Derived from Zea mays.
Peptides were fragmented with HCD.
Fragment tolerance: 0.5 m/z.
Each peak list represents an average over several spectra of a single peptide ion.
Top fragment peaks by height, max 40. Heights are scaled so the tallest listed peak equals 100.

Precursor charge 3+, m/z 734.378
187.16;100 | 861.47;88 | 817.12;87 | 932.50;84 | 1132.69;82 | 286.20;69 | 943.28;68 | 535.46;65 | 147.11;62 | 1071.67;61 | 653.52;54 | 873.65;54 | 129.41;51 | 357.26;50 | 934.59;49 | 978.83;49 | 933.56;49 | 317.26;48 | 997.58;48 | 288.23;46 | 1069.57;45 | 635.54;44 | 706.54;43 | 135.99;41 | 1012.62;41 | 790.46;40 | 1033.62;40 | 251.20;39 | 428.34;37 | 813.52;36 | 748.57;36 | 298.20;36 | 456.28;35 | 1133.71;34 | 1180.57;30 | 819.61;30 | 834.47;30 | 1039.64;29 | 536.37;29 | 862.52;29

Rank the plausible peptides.
LGDAVLHIDVVHAAGDDADAVK (99%)

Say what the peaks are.
147.11	y1+
286.20	b3+
317.26	y3+
357.26	b4+
456.28	b5+
535.46	y11++
635.54	b12++
706.54	b14++ or b7+
748.57	y15++
790.46	y8+
817.12	y16++
819.61	b8+
861.47	y9+
862.52	y9+ iso1
873.65	y17++
932.50	y10+
933.56	y10+ iso1
934.59	b9+
943.28	b19++
978.83	b20++
1033.62	b10+
1069.57	y11+
1132.69	b11+
1133.71	b11+ iso1

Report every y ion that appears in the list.
y1, y3, y8, y9, y10, y11, y15, y16 and y17.

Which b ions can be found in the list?
b3, b4, b5, b8, b9, b10, b11, b12, b19 and b20.

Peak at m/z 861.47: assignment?
Identity of m/z 861.47: y9+ - the last 9 residues (AGDDADAVK), charge 1+.